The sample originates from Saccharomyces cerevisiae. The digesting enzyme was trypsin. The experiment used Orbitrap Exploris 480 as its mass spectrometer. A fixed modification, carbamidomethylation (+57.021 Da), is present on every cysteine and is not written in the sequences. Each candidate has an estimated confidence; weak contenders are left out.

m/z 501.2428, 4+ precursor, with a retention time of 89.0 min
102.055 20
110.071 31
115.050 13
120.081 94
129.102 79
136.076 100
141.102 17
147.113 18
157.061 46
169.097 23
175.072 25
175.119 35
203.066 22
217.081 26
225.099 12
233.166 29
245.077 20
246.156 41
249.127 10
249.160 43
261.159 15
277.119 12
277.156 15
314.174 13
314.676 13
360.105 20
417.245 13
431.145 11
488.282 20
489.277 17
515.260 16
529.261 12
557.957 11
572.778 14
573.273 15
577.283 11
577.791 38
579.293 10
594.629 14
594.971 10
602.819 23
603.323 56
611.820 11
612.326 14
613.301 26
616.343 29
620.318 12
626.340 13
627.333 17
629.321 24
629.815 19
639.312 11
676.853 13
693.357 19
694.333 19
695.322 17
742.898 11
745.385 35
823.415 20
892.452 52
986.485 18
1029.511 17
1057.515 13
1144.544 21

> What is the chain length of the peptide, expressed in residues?
17 amino acid residues.

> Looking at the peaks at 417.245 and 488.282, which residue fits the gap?
The gap comes to 71.037. The residue that fits is alanine (A), residue mass 71.037.

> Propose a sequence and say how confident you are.
SDEDAVKLN(deam)HFEQAIER
Probability correct: 0.99
Close rivals: none

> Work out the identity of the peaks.
immonium E = 102.055, immonium H = 110.071, immonium F = 120.081, a2+ = 175.072, y1+ = 175.119, b2+ = 203.066, int(AIE) = 314.174, int(DED) = 360.105, y3+ = 417.245, int(DEDA) = 431.145, y4+ = 488.282, y8++ = 515.260, y9++ = 572.778, y5+ = 616.343, y10-H2O++ = 620.318, y10++ = 629.321, y11++ = 693.357, y12++ = 742.898, y6+ = 745.385, y7+ = 892.452, y8+ = 1029.511, y9+ = 1144.544

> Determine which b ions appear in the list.
b2.

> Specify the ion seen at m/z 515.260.
The signal at m/z 515.260 corresponds to y8++, namely the last 8 residues (HFEQAIER), charge 2+.

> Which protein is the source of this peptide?
Mitochondrial inner membrane m-AAA protease component YTA12 (YTA12, P40341), residues 574 to 590.